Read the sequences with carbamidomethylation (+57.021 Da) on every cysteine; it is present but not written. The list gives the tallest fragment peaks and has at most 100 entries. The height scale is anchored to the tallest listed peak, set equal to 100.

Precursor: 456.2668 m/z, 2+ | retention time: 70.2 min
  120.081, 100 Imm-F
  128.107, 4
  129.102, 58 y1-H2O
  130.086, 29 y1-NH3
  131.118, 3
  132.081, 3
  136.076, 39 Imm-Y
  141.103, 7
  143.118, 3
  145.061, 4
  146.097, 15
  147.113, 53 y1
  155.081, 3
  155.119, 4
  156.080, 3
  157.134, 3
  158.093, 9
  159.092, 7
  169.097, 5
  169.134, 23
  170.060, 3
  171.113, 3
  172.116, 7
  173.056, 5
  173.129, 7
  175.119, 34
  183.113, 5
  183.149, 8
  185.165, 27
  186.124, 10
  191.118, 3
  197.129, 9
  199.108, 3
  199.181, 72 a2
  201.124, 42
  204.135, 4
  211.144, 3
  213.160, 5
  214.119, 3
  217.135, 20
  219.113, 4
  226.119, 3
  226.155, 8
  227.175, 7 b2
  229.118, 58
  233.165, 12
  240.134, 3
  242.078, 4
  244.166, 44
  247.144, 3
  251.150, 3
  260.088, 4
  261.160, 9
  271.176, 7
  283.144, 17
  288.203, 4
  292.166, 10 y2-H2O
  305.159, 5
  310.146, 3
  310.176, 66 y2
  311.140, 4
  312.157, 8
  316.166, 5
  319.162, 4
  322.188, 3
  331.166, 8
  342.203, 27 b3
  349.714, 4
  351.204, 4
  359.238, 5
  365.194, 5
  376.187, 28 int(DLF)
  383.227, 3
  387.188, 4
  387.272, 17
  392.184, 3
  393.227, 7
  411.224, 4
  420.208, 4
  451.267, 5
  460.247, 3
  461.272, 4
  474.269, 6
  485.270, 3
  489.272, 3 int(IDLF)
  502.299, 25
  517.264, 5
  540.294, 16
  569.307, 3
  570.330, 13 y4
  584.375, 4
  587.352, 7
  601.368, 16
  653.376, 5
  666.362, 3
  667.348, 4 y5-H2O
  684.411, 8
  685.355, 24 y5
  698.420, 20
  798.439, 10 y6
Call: IIDLFYK (95%)
Elemental formula: C46H70N8O11 | Error: +2.9 ppm | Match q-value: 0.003 | Source protein: DNA-directed RNA polymerase subunit beta (rpoB, Q73JJ7) | Stretches of unproven order: L4-F5

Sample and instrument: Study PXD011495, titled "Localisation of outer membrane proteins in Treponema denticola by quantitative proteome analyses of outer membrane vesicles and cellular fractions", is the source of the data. The sample was sourced from Treponema denticola ATCC 35405. The sample: strain: ATCC 35405. The digesting enzyme was trypsin. These are HCD spectra acquired on Q Exactive.